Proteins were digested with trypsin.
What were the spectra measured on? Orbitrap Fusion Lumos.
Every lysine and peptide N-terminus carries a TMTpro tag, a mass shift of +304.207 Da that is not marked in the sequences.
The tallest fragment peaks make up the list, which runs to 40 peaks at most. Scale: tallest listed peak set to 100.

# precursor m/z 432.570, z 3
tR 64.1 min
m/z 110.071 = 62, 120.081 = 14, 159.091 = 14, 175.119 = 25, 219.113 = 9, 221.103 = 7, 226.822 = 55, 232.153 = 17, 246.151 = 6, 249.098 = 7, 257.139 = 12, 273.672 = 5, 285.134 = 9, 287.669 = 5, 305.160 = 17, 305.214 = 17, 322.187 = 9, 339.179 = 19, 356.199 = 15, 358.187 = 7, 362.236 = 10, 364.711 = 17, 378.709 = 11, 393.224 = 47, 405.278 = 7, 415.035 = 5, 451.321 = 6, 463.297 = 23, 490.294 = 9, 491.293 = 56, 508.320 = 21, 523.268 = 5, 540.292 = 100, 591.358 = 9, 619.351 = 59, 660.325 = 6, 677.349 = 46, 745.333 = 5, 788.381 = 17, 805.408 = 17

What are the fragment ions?
175.119 y1, 322.187 y2, 393.224 y3, 540.292 y4, 677.349 y5, 339.179 y5²⁺, 805.408 y6, 491.293 b1, 619.351 b2, 378.709 b3²⁺, 305.160 y2-NH3, 523.268 y4-NH3, 660.325 y5-NH3, 788.381 y6-NH3, 463.297 a1, 591.358 a2, 219.113 int FA, 257.139 int HF-CO, 285.134 int HF, 110.071 Imm-H, 120.081 Imm-F, 159.091 Imm-W, 305.214 intact tag

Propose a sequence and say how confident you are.
WQHFAFR (0.99)

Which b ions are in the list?
b1, b2 and b3.